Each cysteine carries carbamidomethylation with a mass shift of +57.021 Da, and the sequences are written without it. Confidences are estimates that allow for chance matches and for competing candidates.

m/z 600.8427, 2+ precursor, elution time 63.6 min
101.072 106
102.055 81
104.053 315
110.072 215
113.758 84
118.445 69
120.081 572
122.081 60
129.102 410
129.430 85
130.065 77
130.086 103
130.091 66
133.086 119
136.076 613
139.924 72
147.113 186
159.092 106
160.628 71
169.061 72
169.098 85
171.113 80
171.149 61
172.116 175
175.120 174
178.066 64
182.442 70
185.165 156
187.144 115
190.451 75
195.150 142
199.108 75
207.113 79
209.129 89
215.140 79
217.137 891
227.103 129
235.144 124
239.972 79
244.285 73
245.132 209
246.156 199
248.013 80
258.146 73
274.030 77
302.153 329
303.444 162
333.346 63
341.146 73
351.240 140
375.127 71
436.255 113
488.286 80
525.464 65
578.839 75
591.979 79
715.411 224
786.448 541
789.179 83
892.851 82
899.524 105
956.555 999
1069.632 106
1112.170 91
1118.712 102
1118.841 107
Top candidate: MLGLANLIEAR (0.99)
Mass error: +1.0 ppm
Intensity explained: 40%
Bonds covered: 8 of 10
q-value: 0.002
Termini: one end was not made by the enzyme
Assignments: [(102.055, "immonium E"), (104.053, "immonium M"), (175.120, "y_1"), (217.137, "a_2"), (245.132, "b_2"), (246.156, "y_2"), (302.153, "b_3"), (488.286, "y_4"), (715.411, "y_6"), (786.448, "y_7"), (899.524, "y_8"), (956.555, "y_9"), (1069.632, "y_10")]

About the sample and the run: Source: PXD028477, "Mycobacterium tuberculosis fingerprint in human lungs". Organisms in this study: Homo sapiens and Mycobacterium tuberculosis H37Rv. Sample conditions: material: exhaled breath condensate; extract: total protein, trypsin digest. Proteins were cut into peptides with trypsin. The experiment used Q Exactive HF-X as its mass spectrometer.